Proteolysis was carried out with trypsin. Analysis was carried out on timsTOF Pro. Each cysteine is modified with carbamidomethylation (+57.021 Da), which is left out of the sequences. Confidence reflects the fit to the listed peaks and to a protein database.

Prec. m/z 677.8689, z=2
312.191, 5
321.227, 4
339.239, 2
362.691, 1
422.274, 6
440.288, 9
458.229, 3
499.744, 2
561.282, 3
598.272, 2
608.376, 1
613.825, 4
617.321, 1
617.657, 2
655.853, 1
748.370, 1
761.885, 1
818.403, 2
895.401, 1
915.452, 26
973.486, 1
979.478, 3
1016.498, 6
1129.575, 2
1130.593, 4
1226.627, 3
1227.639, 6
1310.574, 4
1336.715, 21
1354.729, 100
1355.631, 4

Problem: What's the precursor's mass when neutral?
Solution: Neutral mass = 2 × (m/z − 1.00728) = 1353.723 Da.

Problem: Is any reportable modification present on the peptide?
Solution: The answer is no.

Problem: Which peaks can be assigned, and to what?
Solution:
ion	m/z
y5	561.28
y7	818.40
y8	915.45
y8++	458.23
y9	1016.50
y10	1129.58
y11	1226.63
y11++	613.83
b3	339.24
b4	440.29
b6	608.38
y9-H2O++	499.74
b3-H2O	321.23
b4-H2O	422.27
precursor	1354.73
int. PLT	312.19

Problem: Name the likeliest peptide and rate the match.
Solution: KPLTPAWASPMR
Match probability: 99%
Competing matches: none

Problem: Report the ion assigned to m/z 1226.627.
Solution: The ion y11 accounts for m/z 1226.627: the last 11 residues (PLTPAWASPMR), charge 1+.

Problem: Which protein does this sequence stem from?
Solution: Histidinol-phosphate aminotransferase 2 (hisC2, Q9A5B6), residues 12 to 23.

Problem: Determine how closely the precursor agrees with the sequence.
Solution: With a calculated m/z of 677.8686, the error comes to +0.4 ppm.